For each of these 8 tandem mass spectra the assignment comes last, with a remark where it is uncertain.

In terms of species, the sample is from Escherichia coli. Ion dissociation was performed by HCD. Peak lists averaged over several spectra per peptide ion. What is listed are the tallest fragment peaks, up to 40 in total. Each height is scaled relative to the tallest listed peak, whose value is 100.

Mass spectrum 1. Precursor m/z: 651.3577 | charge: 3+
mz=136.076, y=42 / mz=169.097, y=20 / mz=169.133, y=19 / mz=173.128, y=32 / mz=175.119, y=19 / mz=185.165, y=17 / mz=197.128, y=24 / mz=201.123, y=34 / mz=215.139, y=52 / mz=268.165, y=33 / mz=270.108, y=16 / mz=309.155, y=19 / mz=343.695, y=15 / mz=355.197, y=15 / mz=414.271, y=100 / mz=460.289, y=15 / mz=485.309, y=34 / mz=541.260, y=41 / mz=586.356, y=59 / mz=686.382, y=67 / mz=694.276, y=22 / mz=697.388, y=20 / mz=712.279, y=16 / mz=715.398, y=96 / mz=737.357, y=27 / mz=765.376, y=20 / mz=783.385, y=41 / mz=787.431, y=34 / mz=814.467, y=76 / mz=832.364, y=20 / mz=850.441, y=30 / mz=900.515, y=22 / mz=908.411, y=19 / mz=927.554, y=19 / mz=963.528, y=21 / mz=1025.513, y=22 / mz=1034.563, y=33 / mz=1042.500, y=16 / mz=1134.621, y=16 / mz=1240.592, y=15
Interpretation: ELPQTVDLEIVETAPGIK, probability 0.90
Modified residues: none
Calculated mass: 1951.0514 Da
Matched intensity: 56%
Residues whose order the peaks leave open: E1-D7, L8-E9, P15-K18
Assigned peaks:
y4	414.271
y5	485.309
y6	586.356
y7	715.398
y8	814.467
y9	927.554
b7	783.385
b9	1025.513
y7-H2O	697.388
b7-H2O	765.376
a2	215.139
AP internal	169.097
TV-CO internal	173.128
TV internal	201.123
PGI internal	268.165
PQTVD internal	541.260

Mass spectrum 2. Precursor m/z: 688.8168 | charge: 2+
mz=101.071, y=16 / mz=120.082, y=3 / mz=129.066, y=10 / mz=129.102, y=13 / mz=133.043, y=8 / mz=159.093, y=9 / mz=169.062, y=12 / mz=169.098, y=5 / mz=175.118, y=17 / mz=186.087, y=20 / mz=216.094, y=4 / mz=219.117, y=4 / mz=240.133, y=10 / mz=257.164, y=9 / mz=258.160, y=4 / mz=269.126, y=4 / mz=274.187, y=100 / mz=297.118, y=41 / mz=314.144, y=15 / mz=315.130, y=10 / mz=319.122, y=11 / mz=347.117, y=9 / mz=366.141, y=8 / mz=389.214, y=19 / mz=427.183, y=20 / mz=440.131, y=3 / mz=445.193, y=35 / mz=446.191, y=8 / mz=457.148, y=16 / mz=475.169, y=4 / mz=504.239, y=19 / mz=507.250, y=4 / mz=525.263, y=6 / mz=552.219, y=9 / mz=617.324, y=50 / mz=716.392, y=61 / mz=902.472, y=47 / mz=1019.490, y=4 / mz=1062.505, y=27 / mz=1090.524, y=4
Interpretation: EGQC(+57.02)WVIDDVR, probability 0.99
Modified residues: carbamidomethylation on C4
Calculated mass: 1375.6190 Da
Matched intensity: 74%
Residues whose order the peaks leave open: E1-Q3
Assigned peaks:
y1	175.118
y2	274.187
y3	389.214
y4	504.239
y5	617.324
y6	716.392
y7	902.472
y8	1062.505
b3	315.130
b2-H2O	169.062
b3-H2O	297.118
b4-H2O	457.148
GQ internal	186.087
C(+57.02)W-CO internal	319.122
C(+57.02)W internal	347.117
C(+57.02)WV internal	446.191
QC(+57.02)W internal	475.169
Q immonium	101.071
C(cam) immonium	133.043
W immonium	159.093

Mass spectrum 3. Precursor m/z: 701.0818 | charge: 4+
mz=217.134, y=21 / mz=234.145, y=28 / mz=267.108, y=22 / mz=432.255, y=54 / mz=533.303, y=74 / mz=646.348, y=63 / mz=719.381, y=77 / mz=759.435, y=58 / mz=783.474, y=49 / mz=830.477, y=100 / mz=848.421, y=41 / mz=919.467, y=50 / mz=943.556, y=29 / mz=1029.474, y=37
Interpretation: EHFKFTTFDDVDDATIAEWTGLSR, probability 0.90
Modified residues: none
Calculated mass: 2800.2980 Da
Matched intensity: 45%
Residues whose order the peaks leave open: E1-H2, F3-I16, G21-R24
Assigned peaks:
y4	432.255
y5	533.303
y6	719.381
y7	848.421
y8	919.467
b2	267.108

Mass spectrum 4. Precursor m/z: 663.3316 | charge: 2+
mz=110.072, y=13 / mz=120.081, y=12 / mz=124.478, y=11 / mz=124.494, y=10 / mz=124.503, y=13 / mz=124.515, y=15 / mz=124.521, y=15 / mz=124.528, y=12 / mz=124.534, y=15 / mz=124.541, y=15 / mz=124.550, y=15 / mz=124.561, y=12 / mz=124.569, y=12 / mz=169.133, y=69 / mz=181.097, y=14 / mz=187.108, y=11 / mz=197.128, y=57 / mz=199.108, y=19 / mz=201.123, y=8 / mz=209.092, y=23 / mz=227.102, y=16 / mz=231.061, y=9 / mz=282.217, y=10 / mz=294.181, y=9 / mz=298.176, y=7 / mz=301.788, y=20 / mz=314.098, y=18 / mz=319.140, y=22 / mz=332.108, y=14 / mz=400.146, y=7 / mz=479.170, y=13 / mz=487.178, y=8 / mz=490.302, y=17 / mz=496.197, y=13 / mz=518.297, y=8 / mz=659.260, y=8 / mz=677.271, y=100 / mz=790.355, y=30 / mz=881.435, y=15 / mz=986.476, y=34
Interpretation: EPIPVIPTC(+57.02)HY, probability 0.99
Modified residues: carbamidomethylation on C9
Calculated mass: 1324.6486 Da
Matched intensity: 40%
Residues whose order the peaks leave open: E1-P2, P4-V5, P7-T8, H10-Y11
Assigned peaks:
y2	319.140
y3	479.170
y5	677.271
y6	790.355
y8	986.476
b2	227.102
y5-H2O	659.260
b2-H2O	209.092
b5-H2O	518.297
a2	199.108
PTC(+57.02)H internal	496.197
H immonium	110.072

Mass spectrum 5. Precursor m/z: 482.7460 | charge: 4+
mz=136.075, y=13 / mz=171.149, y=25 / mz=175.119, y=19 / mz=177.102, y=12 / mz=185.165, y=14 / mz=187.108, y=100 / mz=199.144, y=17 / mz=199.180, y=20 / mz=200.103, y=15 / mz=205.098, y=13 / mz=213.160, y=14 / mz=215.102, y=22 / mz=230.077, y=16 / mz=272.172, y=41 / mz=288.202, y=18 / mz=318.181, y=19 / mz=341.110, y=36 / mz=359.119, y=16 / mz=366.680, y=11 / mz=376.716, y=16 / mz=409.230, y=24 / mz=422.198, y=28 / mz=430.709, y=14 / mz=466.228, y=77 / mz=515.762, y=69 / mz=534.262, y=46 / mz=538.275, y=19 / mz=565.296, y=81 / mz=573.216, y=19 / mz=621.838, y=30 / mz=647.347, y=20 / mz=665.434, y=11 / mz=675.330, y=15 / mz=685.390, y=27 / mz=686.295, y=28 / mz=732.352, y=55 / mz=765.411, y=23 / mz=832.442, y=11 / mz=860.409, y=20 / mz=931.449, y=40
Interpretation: DVENN(+0.98)ILVVAQGHEHPR, probability 0.50; DVEN(+0.98)NILVVAQGHEHPR, probability 0.50
Same sequence; the site is what is uncertain.
Assigned peaks (first sequence):
y1	175.119
y2	272.172
y3	409.230
y4	538.275
y5	675.330
y6	732.352
y6²⁺	366.680
y7	860.409
y7²⁺	430.709
y8	931.449
y8²⁺	466.228
y9²⁺	515.762
y10²⁺	565.296
y11²⁺	621.838
b2	215.102
b5	573.216
b6	686.295
y7-NH3²⁺	422.198
a2	187.108
VV-CO internal	171.149
LV-CO internal	185.165
VV internal	199.144
AQ internal	200.103
LV internal	213.160
NN(+0.98) internal	230.077
ENN(+0.98)-H2O internal	341.110
ENN(+0.98) internal	359.119

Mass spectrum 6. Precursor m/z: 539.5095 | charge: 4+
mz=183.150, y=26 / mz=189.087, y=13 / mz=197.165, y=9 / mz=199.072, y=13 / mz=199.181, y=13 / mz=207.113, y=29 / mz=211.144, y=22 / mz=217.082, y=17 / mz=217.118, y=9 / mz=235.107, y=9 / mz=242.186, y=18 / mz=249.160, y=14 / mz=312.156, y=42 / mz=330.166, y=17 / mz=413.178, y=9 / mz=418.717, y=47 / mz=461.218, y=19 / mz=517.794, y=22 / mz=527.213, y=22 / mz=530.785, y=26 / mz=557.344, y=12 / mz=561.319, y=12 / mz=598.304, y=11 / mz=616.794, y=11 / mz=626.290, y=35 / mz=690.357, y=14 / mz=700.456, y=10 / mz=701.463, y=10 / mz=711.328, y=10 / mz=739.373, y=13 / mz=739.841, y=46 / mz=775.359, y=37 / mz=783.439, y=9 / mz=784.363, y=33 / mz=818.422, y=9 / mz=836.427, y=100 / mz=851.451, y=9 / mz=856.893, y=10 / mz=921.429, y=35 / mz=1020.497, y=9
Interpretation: DTLIYAGGDQTVHGEAHNTR, probability 0.99
Modified residues: none
Calculated mass: 2154.0090 Da
Matched intensity: 39%
Residues whose order the peaks leave open: D1-T2, G8-T11, G14-E15, A16-R20
Assigned peaks:
y5	598.304
y7	784.363
y8	921.429
y8²⁺	461.218
y9	1020.497
y13²⁺	711.328
y14²⁺	739.841
y15²⁺	775.359
y16²⁺	856.893
b2	217.082
b3	330.166
y11-NH3²⁺	616.794
b2-H2O	199.072
b3-H2O	312.156
a2	189.087

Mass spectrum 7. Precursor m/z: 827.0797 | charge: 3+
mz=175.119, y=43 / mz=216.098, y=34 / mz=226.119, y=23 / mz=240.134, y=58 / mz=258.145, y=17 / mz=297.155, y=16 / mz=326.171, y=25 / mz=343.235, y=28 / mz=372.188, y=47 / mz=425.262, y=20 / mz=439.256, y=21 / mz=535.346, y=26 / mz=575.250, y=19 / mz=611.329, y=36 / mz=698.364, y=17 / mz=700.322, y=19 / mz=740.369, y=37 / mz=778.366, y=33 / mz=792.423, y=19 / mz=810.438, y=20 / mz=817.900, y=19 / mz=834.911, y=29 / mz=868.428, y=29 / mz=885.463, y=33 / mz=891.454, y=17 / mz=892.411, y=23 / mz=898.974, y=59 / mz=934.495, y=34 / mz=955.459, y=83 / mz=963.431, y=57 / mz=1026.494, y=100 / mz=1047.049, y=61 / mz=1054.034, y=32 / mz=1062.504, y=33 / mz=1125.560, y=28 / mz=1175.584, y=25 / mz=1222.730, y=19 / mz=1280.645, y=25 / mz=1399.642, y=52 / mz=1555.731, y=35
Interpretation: EKN(+0.98)PDLIIGVGGC(+57.02)VASQEGEHIR, probability 0.99
Modified residues: deamidation on N3 and carbamidomethylation on C13
Calculated mass: 2478.2173 Da
Matched intensity: 57%
Residues whose order the peaks leave open: P4-L6, G9-V10, G11-C13, G19-E20, H21-I22
Assigned peaks:
y1	175.119
y3	425.262
y5	611.329
y6	740.369
y7	868.428
y8	955.459
y9	1026.494
y10	1125.560
y13	1399.642
y13²⁺	700.322
y15	1555.731
y15²⁺	778.366
y16²⁺	834.911
y17²⁺	891.454
y20²⁺	1054.034
y22²⁺	1175.584
b2	258.145
b2-H2O	240.134
SQ internal	216.098
PDL internal	326.171
PDLI internal	439.256

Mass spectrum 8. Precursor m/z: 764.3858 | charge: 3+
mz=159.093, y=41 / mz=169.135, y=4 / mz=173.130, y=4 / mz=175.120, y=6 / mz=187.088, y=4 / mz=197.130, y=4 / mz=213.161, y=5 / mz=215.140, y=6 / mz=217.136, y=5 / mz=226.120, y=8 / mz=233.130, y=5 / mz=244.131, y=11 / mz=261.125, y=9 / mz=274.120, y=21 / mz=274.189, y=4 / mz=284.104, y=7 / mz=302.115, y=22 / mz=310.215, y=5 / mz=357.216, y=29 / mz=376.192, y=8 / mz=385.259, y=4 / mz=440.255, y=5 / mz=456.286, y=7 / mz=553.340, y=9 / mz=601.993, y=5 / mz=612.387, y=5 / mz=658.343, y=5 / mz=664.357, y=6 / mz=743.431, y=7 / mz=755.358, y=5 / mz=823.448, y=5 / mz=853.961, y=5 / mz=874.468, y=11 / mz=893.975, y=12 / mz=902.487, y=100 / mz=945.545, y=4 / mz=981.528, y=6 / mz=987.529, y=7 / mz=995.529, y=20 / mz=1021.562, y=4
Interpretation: DWWPNQLRVDLLNQHSNR, probability 0.90
Modified residues: none
Calculated mass: 2290.1355 Da
Matched intensity: 59%
Residues whose order the peaks leave open: D1-W2, N5-D10, N13-H15, S16-N17
Assigned peaks:
y1	175.120
y3	376.192
y6	755.358
y8	981.528
y14²⁺	853.961
y15²⁺	902.487
y15³⁺	601.993
y16²⁺	995.529
b2	302.115
y15-NH3²⁺	893.975
b2-H2O	284.104
a2	274.120
W immonium	159.093